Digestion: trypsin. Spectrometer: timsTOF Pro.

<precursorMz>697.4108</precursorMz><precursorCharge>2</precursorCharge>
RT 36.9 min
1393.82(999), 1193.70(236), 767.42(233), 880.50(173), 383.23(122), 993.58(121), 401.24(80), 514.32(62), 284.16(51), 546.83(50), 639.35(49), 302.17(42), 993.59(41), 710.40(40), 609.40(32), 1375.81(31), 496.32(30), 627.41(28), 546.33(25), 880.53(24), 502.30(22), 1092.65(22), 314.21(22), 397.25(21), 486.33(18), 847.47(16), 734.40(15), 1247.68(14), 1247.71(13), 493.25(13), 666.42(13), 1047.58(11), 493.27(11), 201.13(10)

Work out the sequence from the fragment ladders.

A precursor at m/z 697.4108 with charge 2+ means a neutral mass of 1392.807 Da.

y ladder, read from the C-terminal end, beginning with water plus a proton (19.018):
y(n) 502.30: +483.28 = a gap, left open
y(n) 639.35: +137.05 = H
y(n) 710.40: +71.05 = A
y(n) 767.42: +57.02 = G
y(n) 880.50: +113.08 = L/I
y(n) 993.58: +113.08 = L/I
y(n) 1092.65: +99.07 = V
y(n) 1193.70: +101.05 = T
Whole peptide (MH+) minus the last y ion: 200.11 = a gap that could be L/I + S, or T + V

b fragments, read from the N-terminus, starting with one proton (1.007):
b(n) 302.17: +301.16 = a gap, left open
b(n) 401.24: +99.07 = V
b(n) 514.32: +113.08 = L/I
b(n) 627.41: +113.09 = L/I
b(n) 1247.71: +620.30 = a gap, left open
Subtracting water and the last b ion from MH+: 128.09 = K

From b 1247.71, y 502.30 and the neutral mass: 355.19 = a gap, left open

Putting the steps together: <gap 200.11>TVLLGAH<gap 355.19>K. This is not a full sequence. I and L are not distinguished.

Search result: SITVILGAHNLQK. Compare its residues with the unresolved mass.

200.11: SI, 200.116 by calculation
355.19: NLQ, 355.186 by calculation
Whole peptide: calculated 1392.809 Da, measured 1392.807.

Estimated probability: 99%
Peak annotations:
1393.82  parent
1193.70  y11
767.42  y7
880.50  y8
383.23  b4-H2O
993.58  y9
401.24  b4
514.32  b5
284.16  b3-H2O
546.83  y10²⁺
639.35  y5
302.17  b3
710.40  y6
609.40  b6-H2O
496.32  b5-H2O
627.41  b6
502.30  y4
1092.65  y10
314.21  internal-ITV
486.33  a5
1247.71  b12
493.25  internal-HNLQ
666.42  b7-H2O